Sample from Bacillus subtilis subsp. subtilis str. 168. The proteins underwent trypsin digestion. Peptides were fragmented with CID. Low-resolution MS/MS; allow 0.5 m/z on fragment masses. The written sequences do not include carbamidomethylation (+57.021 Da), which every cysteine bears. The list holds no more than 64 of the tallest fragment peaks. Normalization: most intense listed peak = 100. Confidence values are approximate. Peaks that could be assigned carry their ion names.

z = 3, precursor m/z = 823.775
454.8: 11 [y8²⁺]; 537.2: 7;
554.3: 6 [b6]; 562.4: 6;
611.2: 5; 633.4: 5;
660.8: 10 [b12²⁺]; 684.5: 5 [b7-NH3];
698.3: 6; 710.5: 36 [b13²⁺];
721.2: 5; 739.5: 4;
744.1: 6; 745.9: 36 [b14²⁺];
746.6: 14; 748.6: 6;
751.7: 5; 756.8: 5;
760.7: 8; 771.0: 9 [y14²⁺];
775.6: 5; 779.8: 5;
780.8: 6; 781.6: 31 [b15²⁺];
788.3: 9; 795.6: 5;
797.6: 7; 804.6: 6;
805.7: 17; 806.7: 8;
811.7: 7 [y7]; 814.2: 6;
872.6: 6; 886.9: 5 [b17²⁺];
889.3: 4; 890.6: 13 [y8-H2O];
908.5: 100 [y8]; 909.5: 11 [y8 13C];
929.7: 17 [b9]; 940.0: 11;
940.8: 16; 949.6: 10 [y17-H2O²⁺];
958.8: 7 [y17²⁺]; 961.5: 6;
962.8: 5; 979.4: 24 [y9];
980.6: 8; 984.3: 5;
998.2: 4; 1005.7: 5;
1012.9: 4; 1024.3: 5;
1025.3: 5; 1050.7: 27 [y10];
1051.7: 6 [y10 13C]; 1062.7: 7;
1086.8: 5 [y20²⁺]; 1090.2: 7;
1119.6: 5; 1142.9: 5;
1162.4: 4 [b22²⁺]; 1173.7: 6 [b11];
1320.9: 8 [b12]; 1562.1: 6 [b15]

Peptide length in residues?
23 residues in total.

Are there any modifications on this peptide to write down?
Modifications to report: none.

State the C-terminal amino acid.
It is lysine (K).

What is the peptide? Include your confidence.
AILANAFDIPFFVAAPLSTFDTK (0.99)

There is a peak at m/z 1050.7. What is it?
The ion at m/z 1050.7 is y10, corresponding to the last 10 residues (AAPLSTFDTK), charge 1+.

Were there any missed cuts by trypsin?
Missed cleavages: none.